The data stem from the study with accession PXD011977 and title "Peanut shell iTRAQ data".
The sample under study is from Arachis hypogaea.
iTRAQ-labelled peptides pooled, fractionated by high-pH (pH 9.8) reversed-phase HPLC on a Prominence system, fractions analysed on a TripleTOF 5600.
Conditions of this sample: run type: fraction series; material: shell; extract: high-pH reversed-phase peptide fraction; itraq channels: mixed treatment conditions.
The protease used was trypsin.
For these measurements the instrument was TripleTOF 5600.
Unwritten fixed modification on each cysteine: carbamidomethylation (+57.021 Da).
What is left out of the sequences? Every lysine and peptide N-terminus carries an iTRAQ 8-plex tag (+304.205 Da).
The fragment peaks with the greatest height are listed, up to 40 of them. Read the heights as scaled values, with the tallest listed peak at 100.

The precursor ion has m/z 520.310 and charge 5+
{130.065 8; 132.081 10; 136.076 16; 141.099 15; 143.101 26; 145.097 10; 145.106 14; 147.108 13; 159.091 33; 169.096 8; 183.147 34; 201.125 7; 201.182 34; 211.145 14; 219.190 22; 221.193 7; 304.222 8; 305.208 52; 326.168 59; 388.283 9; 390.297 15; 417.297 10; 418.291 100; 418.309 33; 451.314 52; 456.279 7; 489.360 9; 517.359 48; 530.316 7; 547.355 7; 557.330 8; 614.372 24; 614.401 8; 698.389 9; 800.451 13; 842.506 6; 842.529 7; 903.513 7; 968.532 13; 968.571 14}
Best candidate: LVPIDLQNKPAWYK
Reliability: 0.99
Other possibilities: nothing close
Mods: only the fixed ones
Calculated monoisotopic mass: 2596.5509 Da
Explained intensity: 65%
Bonds covered: 8 of 13
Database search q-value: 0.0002
Protein's organism: Arachis hypogaea
Precursor neutral mass: 2596.514 Da
Stretches of unproven order: I4-D5, L6-K9, P10-A11
Fragment ions:
m/z 451.314: y1
m/z 614.372: y2
m/z 800.451: y3
m/z 968.532: y5
m/z 418.291: b1
m/z 517.359: b2
m/z 614.401: b3
m/z 842.529: b5
m/z 390.297: a1
m/z 489.360: a2
m/z 141.099: PA-CO internal
m/z 169.096: PA internal
m/z 183.147: PI-CO internal
m/z 211.145: PI internal
m/z 326.168: PID internal
m/z 136.076: imm Y
m/z 159.091: imm W
m/z 305.208: intact tag